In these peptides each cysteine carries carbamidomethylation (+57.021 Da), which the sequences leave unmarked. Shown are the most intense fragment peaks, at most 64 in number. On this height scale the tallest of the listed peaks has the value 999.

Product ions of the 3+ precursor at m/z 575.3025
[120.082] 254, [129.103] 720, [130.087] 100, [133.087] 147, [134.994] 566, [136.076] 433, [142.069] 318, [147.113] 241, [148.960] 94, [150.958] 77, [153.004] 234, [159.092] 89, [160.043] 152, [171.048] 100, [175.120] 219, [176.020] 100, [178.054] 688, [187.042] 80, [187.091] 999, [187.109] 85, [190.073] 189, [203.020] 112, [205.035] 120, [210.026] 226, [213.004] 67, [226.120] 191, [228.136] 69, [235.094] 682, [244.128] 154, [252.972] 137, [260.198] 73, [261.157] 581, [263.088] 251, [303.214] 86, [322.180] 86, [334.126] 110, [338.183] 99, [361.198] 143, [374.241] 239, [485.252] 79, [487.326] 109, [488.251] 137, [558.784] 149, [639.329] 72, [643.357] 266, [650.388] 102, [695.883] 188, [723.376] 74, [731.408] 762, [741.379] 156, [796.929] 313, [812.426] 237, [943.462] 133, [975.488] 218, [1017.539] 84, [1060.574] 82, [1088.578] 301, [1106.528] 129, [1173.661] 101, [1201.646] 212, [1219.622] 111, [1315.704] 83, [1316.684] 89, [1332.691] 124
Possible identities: {"MMALDREVQYLLNK": "99%"}
Calculated mass: 1722.8797 Da; Matched intensity: 37%; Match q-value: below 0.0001; From protein: Hypoxia up-regulated protein 1 (HYOU1, Q9Y4L1); Protein positions: 895-908; Order not fixed by the main ion series: L4-Q9
What each peak is: y1-H2O 129.103 | y1-NH3 130.087 | immonium Y 136.076 | y1 147.113 | a2 235.094 | y2-NH3 244.128 | y2 261.157 | b2 263.088 | b3 334.126 | y3 374.241 | y4 487.326 | y5 650.388 | y11 2+ 695.883 | y12 2+ 731.408 | y13 2+ 796.929

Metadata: Sampled organism(s): Homo sapiens. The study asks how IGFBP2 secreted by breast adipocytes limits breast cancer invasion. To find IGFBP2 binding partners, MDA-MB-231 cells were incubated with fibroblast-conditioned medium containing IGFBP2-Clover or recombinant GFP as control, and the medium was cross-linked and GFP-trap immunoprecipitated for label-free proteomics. Cleavage enzyme: trypsin. How were the spectra acquired? On Q Exactive HF, using HCD.